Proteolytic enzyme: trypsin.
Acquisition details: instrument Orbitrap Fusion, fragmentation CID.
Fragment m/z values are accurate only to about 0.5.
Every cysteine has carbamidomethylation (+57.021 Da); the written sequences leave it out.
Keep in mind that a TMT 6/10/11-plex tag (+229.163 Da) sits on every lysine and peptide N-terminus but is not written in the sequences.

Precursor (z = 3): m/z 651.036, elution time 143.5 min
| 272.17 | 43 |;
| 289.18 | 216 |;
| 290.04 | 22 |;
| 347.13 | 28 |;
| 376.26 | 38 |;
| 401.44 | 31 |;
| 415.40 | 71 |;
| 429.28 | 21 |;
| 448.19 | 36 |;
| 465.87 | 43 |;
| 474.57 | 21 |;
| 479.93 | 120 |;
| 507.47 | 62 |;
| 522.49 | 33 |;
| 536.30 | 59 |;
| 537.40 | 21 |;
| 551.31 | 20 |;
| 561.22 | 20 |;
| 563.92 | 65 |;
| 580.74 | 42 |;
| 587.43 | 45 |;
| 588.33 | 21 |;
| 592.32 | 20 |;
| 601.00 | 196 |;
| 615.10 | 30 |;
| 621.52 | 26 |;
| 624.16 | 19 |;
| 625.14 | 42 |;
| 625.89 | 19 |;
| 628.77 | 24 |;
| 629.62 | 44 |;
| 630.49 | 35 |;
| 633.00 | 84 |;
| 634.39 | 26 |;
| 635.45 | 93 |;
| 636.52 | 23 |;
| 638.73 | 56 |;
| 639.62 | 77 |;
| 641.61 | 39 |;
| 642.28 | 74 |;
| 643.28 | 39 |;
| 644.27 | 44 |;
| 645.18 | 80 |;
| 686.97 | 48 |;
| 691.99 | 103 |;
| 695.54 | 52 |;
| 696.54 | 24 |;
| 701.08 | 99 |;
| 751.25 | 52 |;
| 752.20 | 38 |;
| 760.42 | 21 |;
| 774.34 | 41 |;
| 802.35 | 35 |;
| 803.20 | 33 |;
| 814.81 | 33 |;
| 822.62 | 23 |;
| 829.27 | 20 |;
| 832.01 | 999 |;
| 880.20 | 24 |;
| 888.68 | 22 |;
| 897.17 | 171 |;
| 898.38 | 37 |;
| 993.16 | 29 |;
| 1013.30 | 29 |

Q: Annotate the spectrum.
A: 289.18 -> y2, 376.26 -> y6^2, 479.93 -> b4^2, 551.31 -> y4, 587.43 -> b1, 588.33 -> b1 isotope, 601.00 -> b6^2, 635.45 -> b7-18^2, 691.99 -> b8-18^2, 701.08 -> b8^2, 751.25 -> y6, 832.01 -> b10^2

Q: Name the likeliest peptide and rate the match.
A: KLEEIESLFDNR (99%)